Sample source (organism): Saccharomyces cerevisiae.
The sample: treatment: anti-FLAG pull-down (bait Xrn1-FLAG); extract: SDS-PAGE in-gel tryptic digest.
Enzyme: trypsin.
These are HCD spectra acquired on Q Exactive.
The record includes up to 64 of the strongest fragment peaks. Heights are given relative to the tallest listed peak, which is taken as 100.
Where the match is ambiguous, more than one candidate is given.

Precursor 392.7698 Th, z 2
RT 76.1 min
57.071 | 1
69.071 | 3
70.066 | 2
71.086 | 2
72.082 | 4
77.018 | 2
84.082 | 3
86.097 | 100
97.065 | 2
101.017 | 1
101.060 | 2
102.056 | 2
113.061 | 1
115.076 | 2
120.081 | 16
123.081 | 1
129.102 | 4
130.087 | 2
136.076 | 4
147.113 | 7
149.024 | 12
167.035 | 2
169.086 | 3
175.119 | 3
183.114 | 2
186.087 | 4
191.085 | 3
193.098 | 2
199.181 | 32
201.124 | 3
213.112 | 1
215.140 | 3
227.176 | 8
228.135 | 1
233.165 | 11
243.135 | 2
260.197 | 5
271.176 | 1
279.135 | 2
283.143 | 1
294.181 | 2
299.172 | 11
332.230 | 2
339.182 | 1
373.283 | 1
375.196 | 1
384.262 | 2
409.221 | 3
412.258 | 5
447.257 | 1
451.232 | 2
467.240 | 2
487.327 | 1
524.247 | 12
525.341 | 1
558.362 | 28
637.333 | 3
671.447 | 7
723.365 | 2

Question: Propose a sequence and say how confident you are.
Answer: IIANIIK (confidence 0.95)

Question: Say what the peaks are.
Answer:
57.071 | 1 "unknown"
69.071 | 3 "unknown"
70.066 | 2 "unknown"
71.086 | 2 "unknown"
72.082 | 4 "unknown"
77.018 | 2 "unknown"
84.082 | 3 "Imm-K-NH3"
86.097 | 100 "Imm-L/I"
97.065 | 2 "unknown"
101.017 | 1 "unknown"
101.060 | 2 "unknown"
102.056 | 2 "unknown"
113.061 | 1 "unknown"
115.076 | 2 "unknown"
120.081 | 16 "unknown"
123.081 | 1 "unknown"
129.102 | 4 "y1-H2O"
130.087 | 2 "y1-NH3"
136.076 | 4 "unknown"
147.113 | 7 "y1"
149.024 | 12 "unknown"
167.035 | 2 "unknown"
169.086 | 3 "unknown"
175.119 | 3 "unknown"
183.114 | 2 "unknown"
186.087 | 4 "int AN"
191.085 | 3 "unknown"
193.098 | 2 "unknown"
199.181 | 32 "a2"
201.124 | 3 "unknown"
213.112 | 1 "unknown"
215.140 | 3 "unknown"
227.176 | 8 "b2"
228.135 | 1 "int NI"
233.165 | 11 "unknown"
243.135 | 2 "unknown"
260.197 | 5 "y2"
271.176 | 1 "unknown"
279.135 | 2 "unknown"
283.143 | 1 "unknown"
294.181 | 2 "unknown"
299.172 | 11 "int IAN"
332.230 | 2 "unknown"
339.182 | 1 "unknown"
373.283 | 1 "y3"
375.196 | 1 "unknown"
384.262 | 2 "a4"
409.221 | 3 "unknown"
412.258 | 5 "b4"
447.257 | 1 "unknown"
451.232 | 2 "unknown"
467.240 | 2 "unknown"
487.327 | 1 "y4"
524.247 | 12 "unknown"
525.341 | 1 "b5"
558.362 | 28 "y5"
637.333 | 3 "unknown"
671.447 | 7 "y6"
723.365 | 2 "unknown"